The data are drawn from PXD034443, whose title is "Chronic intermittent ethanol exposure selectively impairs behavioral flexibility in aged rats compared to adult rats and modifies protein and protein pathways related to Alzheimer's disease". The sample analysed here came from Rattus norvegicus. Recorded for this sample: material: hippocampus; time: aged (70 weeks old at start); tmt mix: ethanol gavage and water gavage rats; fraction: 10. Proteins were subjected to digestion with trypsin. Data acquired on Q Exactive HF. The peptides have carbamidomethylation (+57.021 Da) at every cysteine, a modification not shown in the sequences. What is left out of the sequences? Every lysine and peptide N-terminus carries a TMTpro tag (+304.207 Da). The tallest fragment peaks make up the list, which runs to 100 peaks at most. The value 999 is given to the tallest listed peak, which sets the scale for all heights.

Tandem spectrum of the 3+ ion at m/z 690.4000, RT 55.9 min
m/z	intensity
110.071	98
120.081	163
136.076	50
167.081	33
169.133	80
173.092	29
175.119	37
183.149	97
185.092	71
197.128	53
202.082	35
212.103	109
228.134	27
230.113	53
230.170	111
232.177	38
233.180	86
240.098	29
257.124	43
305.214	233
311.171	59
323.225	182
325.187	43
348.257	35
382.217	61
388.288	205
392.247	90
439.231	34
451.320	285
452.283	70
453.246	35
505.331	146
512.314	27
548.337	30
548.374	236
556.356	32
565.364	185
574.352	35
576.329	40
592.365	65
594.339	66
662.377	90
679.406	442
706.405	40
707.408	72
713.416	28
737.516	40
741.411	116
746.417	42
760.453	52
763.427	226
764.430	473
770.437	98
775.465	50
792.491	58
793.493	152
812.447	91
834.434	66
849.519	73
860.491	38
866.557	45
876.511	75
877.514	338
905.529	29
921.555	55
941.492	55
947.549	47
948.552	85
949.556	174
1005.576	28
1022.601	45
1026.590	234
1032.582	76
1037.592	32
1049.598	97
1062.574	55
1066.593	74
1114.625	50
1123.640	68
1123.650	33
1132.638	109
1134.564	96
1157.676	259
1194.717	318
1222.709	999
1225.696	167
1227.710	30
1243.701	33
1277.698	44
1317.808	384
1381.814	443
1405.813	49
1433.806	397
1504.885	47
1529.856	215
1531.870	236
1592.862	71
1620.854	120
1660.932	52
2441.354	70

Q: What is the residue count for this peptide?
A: It contains 14 residues.

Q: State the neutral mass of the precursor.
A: 2068.178 Da, which is the difference m/z − 1.00728 multiplied by 3.

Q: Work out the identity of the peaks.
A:
mz,ion
451.320,y1 +K
565.364,y2 +N
679.406,y3 +N
792.491,y4 +I
392.247,b1 +S
505.331,b2 +I
592.365,b3 +S
706.405,b4 +N
763.427,b5 +G
876.511,b6 +L
947.549,b7 +A
1277.698,b10 +TTQ
548.337,y2-NH3
662.377,y3-NH3
775.465,y4-NH3
1660.932,y13-NH3
574.352,b3-H2O
305.214,tag ion

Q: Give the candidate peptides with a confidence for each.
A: SISNGLATTQINNK (confidence 99%)